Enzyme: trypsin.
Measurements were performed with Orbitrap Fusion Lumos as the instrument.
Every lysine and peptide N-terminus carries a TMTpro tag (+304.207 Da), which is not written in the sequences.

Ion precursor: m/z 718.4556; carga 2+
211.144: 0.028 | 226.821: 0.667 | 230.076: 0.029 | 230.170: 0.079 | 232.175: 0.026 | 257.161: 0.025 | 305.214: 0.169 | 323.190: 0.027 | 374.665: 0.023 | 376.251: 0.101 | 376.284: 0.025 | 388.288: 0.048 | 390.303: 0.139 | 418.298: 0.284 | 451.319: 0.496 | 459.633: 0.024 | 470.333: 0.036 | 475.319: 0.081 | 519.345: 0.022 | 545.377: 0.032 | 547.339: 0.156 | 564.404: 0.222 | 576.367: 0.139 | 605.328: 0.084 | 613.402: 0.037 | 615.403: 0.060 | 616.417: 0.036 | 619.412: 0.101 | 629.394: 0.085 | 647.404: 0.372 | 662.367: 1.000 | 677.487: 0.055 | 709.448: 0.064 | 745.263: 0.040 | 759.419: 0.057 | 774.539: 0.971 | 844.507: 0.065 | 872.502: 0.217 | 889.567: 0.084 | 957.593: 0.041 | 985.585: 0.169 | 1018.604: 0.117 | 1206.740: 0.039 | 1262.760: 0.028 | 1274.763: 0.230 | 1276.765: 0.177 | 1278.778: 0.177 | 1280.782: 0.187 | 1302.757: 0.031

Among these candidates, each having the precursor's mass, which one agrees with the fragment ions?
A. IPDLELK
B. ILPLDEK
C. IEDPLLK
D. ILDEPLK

C (IEDPLLK).

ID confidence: 0.99
Annotation: 451.319 y1 | 564.404 y2 | 677.487 y3 | 774.539 y4 | 889.567 y5 | 1018.604 y6 | 418.298 b1 | 547.339 b2 | 662.367 b3 | 759.419 b4 | 872.502 b5 | 985.585 b6 | 390.303 a1 | 519.345 a2 | 844.507 a5 | 957.593 a6 | 709.448 p-H2O++ | 211.144 int. PL | 305.214 tag ion